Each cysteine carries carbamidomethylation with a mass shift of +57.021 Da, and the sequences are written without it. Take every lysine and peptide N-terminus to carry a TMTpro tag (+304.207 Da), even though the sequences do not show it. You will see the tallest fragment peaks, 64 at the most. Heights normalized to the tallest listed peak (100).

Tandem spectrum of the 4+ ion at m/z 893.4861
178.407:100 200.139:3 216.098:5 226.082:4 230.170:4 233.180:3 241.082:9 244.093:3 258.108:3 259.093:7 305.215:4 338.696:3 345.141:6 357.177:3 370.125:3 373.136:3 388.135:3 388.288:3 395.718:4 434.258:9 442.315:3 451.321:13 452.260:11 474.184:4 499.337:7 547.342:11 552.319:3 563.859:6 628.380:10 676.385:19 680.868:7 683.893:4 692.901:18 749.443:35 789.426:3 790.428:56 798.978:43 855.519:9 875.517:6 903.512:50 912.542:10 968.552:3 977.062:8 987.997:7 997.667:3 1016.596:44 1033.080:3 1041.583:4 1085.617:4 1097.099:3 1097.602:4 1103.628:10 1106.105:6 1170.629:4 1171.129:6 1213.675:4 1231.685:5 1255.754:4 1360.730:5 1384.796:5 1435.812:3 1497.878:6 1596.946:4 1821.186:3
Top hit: ELENLLSQEEEENIVLEEENKK
Chance of being right: 0.99
Other candidates: none in contention
Mods: only the fixed ones; Formula: C136[13C]21H259N31[15N]6O55; Mass error: +0.5 ppm; Intensity explained: 76%; Protein: Golgin subfamily B member 1 (GOLGB1, Q14789); Species: Homo sapiens; Residues the ladder does not order: none
Matched peaks: b(4) at 790.43, b(5) at 903.51, b(6) at 1016.60, y(8)^2 at 798.98, y(7)^2 at 749.44, b(3) at 676.39, y(6)^2 at 692.90, y(1) at 451.32, b(2) at 547.34, b(7) at 1103.63, y(5)^2 at 628.38, y(10)^2 at 912.54, b(1) at 434.26, int(EE-18) at 241.08, y(9)^2 at 855.52, y(11)^2 at 977.06, int(EE) at 259.09, y(3)^2 at 499.34, y(14)^2 M+1 at 1171.13, a(5) at 875.52, y(4)^2 at 563.86, int(SQE) at 345.14, y(7) at 1497.88, y(13)^2 at 1106.11, int(SQ) at 216.10, b(8) at 1231.69, b(9) at 1360.73, y(6) at 1384.80, b(8)-18 at 1213.68, int(EN-18) at 226.08, y(12)^2 at 1041.58, cleaved tag at 305.22, b(7)-18 at 1085.62, int(SQEE) at 474.18, y(5) at 1255.75, y(13)-17^2 at 1097.60, y(14)^2 at 1170.63, y(8) at 1596.95, y(6)-18^2 at 683.89, y(3) at 997.67, int(EEE-18) at 370.13, int(EEN) at 373.14, int(QE) at 258.11, y(2)^2 at 442.32, y(12)-17^2 at 1033.08, y(11)-17^2 at 968.55, int(EN) at 244.09, int(LEN) at 357.18, int(EEE) at 388.14, y(13)-18^2 at 1097.10

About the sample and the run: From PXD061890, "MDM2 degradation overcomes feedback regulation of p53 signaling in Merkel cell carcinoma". Species of origin: Homo sapiens. Proteins were subjected to digestion with trypsin. The fragmentation method was HCD, and the measurements were made on Orbitrap Fusion Lumos.